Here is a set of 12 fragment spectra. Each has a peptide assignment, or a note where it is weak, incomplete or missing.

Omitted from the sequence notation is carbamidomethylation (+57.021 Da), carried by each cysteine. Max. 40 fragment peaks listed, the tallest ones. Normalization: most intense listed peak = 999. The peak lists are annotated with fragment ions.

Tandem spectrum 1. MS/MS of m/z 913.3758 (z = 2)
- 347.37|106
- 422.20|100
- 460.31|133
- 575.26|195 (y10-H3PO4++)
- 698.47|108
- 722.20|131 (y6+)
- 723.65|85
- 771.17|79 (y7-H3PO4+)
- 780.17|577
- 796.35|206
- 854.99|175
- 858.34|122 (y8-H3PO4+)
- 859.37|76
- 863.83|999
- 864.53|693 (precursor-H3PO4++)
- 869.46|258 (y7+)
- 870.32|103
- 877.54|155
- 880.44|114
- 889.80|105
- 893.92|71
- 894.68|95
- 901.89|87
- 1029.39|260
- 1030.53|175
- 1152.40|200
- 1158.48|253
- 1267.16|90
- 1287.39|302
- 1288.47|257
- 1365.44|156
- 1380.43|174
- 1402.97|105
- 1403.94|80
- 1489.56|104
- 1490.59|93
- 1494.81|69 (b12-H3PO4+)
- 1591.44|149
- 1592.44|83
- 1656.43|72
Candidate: LT(+79.97)KRMCSFYSS(+79.97)ASK, toss-up, 40%; alternatively LT(+79.97)KRMCSFYS(+79.97)SASK, long shot, 25%; alternatively LT(+79.97)KRMCSFYSSAS(+79.97)K, long shot, 15%; alternatively APS(+79.97)SDEECFFDLLSK via the M+1 peak, long shot, 5%
Neutral mass: 1824.737 Da

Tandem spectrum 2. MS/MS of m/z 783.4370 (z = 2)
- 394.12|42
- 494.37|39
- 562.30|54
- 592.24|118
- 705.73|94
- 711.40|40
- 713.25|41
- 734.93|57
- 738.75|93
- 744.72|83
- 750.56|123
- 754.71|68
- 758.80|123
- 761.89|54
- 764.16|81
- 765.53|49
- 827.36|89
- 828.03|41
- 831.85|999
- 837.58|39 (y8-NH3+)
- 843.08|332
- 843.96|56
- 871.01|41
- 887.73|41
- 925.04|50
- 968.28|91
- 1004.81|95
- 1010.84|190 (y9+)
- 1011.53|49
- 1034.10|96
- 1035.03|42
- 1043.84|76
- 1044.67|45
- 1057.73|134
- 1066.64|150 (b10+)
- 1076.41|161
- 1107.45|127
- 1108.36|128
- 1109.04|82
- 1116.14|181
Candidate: ELSEPRAIAVDPLR, long shot, 30%; alternatively MQPAGLEGPRALGLR, long shot, 15%; alternatively none of these, toss-up, 55%
More than one sequence is compatible with the scan.
Neutral mass: 1564.859 Da

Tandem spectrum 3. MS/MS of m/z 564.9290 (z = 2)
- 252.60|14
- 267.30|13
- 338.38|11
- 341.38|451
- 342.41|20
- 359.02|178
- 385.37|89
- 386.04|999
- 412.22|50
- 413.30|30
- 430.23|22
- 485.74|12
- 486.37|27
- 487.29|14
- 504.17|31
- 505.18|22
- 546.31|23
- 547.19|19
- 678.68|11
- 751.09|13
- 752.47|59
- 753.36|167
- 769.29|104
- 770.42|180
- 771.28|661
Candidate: none found
Neutral mass: 1127.843 Da

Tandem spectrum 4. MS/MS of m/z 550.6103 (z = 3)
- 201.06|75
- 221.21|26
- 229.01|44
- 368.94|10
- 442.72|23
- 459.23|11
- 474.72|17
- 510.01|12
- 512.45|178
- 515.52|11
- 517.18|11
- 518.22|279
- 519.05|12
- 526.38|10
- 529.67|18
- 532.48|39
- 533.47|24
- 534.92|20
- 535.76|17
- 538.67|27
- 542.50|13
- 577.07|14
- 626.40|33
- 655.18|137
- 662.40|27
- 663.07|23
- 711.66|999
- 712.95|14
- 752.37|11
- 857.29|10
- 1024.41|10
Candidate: no confident match
Neutral mass: 1648.809 Da

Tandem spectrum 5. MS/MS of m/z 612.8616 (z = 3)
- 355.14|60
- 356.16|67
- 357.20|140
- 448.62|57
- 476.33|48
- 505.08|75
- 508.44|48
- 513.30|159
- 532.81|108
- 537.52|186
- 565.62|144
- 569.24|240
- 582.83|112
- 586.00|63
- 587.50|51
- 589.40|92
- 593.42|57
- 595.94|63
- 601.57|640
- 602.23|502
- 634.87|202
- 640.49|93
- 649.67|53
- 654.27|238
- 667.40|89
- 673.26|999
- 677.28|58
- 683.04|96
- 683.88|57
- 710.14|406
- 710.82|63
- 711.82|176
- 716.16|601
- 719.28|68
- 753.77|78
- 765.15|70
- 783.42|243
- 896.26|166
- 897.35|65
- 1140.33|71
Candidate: unidentified
Neutral mass: 1835.563 Da

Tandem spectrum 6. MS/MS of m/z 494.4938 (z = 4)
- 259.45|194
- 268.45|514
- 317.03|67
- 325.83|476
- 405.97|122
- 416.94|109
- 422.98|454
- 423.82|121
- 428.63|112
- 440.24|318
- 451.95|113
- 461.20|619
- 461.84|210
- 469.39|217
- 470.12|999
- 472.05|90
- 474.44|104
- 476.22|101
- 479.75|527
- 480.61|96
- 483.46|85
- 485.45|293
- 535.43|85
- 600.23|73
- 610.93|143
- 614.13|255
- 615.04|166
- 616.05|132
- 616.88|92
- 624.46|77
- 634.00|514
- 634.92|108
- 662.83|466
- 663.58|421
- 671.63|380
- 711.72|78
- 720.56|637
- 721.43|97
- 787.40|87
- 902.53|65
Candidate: no confident match
Neutral mass: 1973.946 Da

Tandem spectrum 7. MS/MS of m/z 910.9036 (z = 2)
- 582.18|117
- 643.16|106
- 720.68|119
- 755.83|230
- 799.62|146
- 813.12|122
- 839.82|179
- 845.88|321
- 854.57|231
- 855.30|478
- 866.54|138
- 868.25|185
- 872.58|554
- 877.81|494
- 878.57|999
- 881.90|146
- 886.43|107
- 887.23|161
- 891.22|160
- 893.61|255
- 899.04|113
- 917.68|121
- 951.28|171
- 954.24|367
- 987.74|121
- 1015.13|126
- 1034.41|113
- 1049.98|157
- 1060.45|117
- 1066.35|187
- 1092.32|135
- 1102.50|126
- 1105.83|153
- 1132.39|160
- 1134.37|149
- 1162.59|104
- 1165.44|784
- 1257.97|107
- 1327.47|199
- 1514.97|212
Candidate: none found
Neutral mass: 1819.793 Da

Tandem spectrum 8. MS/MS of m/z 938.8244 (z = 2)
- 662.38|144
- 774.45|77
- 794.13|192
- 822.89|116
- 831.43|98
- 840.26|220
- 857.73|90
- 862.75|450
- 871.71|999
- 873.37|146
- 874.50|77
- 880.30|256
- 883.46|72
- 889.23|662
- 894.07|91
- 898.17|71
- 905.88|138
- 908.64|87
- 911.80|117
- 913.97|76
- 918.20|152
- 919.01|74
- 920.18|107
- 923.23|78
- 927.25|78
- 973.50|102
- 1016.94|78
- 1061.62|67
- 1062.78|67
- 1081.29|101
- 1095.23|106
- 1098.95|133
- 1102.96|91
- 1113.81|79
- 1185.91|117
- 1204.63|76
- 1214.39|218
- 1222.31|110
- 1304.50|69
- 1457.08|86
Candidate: no peptide assigned
Neutral mass: 1875.634 Da

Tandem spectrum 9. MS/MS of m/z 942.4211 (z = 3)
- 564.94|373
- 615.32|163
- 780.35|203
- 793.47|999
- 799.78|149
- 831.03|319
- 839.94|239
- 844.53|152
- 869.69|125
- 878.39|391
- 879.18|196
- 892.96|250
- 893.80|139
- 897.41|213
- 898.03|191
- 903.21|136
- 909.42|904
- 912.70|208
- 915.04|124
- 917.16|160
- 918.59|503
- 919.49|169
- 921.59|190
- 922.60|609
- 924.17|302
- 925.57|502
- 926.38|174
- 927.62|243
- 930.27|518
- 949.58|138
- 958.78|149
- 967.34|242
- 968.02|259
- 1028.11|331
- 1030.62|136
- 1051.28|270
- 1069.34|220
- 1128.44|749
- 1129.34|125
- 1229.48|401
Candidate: unassigned
Neutral mass: 2824.241 Da

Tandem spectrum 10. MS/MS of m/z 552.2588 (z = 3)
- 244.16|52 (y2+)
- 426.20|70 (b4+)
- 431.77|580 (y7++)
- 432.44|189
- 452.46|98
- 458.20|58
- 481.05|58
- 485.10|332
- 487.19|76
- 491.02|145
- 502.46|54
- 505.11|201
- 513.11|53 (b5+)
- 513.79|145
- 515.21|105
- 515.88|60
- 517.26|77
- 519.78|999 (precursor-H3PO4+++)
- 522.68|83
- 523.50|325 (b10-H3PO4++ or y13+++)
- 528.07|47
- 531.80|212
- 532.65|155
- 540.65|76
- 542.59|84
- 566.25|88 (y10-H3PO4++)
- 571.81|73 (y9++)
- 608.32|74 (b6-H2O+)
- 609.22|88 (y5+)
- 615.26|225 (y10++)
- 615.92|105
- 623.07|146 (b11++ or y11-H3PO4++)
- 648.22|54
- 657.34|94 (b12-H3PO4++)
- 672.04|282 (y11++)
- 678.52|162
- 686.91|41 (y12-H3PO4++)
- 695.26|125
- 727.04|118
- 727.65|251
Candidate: SPQLSLS(+79.97)PRPTS(+79.97)PK, likely, 80%; alternatively SPQLSLS(+79.97)PRPT(+79.97)SPK, long shot, 15%
These differ only in where the modification sits.
Neutral mass: 1653.755 Da

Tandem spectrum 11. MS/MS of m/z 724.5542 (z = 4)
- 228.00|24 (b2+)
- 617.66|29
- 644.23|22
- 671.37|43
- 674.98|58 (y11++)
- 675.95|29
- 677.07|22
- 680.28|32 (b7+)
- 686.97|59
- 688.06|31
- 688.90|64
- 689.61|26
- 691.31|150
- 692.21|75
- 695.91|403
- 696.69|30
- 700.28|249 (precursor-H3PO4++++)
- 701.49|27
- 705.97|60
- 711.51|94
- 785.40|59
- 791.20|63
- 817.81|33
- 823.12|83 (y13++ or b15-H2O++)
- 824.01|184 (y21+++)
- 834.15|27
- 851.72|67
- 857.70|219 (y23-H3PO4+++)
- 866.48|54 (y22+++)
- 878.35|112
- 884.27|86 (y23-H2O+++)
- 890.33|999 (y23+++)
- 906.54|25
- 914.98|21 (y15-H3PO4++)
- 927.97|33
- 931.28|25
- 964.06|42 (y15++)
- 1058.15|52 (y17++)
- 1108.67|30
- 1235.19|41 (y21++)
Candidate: NLAKPGVTSTS(+79.97)DS(+79.97)EDEDDQEGEKKR, toss-up, 45%; alternatively NLAKPGVTS(+79.97)TSDS(+79.97)EDEDDQEGEKKR, long shot, 15%; alternatively NLAKPGVTS(+79.97)TS(+79.97)DSEDEDDQEGEKKR, long shot, 10%; alternatively NLAKPGVTST(+79.97)SDS(+79.97)EDEDDQEGEKKR, long shot, 5%; alternatively none of these, long shot, 25%
These differ only in where the modification sits.
Neutral mass: 2894.188 Da

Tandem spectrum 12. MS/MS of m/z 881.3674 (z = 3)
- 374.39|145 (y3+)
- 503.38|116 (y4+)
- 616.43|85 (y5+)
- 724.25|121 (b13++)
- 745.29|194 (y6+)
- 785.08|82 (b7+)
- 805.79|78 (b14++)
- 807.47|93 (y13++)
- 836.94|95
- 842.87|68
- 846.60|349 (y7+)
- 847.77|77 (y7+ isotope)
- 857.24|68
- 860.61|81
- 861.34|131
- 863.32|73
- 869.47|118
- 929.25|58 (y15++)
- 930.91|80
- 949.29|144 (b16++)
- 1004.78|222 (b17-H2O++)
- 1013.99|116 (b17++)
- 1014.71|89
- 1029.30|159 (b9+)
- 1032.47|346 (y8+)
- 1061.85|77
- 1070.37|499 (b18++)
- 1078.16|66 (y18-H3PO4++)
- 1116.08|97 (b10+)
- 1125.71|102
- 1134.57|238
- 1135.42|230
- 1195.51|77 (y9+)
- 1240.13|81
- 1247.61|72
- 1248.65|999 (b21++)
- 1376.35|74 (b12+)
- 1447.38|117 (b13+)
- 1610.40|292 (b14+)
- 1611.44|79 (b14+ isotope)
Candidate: SSSQDS(+79.97)LDESMEAYWTELENIK, long shot, 30%; alternatively SSS(+79.97)QDSLDESMEAYWTELENIK, long shot, 25%; alternatively SS(+79.97)SQDSLDESMEAYWTELENIK, long shot, 25%; alternatively S(+79.97)SSQDSLDESMEAYWTELENIK, long shot, 15%
These differ only in where the modification sits.
Neutral mass: 2641.080 Da

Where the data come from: In terms of species, the sample is from Mus musculus. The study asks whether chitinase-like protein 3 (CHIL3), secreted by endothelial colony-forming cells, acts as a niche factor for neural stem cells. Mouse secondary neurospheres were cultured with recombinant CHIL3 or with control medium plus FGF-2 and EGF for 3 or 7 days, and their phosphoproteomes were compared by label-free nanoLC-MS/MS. Proteolysis: trypsin. Instrument = LTQ Orbitrap. Expect fragment mass errors of up to 0.5 m/z.